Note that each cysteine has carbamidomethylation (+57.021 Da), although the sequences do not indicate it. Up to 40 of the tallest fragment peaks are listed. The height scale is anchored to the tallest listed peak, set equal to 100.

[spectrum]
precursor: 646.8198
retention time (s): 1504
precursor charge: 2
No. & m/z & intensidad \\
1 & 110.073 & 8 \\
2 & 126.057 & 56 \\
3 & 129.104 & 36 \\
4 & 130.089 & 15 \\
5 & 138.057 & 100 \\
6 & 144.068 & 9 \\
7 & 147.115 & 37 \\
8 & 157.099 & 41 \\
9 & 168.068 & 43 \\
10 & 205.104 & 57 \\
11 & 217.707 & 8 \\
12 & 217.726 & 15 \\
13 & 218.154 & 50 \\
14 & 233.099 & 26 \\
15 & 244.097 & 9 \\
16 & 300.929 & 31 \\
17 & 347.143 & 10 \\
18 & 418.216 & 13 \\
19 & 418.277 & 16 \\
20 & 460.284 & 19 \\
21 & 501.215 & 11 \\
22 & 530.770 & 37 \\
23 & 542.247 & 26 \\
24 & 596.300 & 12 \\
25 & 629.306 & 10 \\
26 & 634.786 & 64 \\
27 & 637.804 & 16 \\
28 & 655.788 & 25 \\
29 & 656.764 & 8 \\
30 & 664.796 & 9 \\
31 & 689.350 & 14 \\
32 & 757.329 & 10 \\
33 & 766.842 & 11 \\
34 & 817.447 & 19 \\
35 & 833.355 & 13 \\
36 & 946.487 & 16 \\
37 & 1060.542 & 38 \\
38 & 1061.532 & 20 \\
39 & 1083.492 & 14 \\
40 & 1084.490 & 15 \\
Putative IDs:
1. TMNEKNDLEAK [firm]
Modified residues: none | Chemical formula: C52H89N15O21S | Calculated monoisotopic mass: 1291.6078 Da | Precursor error: +13.3 ppm | Matched intensity: 42% | Bond coverage: 8 of 10 | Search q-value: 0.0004 | Protein match: SGNH/GDSL hydrolase family protein (RAK27_08070, A0AAW9JYN4) | Species: Carnobacterium maltaromaticum | Order taken from the database: N6-D7, L8-E9
Identified fragments: 129.104 is y1-H2O | 130.089 is y1-NH3 | 147.115 is y1 | 205.104 is a2 | 218.154 is y2 | 233.099 is b2 | 347.143 is b3 | 460.284 is y4 | 530.770 is y9^2+ | 596.300 is y10^2+ | 637.804 is precursor-H2O^2+ | 689.350 is y6 | 817.447 is y7 | 833.355 is b7 | 946.487 is y8 | 1060.542 is y9

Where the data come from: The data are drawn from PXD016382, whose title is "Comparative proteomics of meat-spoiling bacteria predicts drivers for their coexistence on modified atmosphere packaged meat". Proteolytic enzyme: trypsin. Mass spectrometer: Q Exactive HF-X. Fragmentation method: HCD.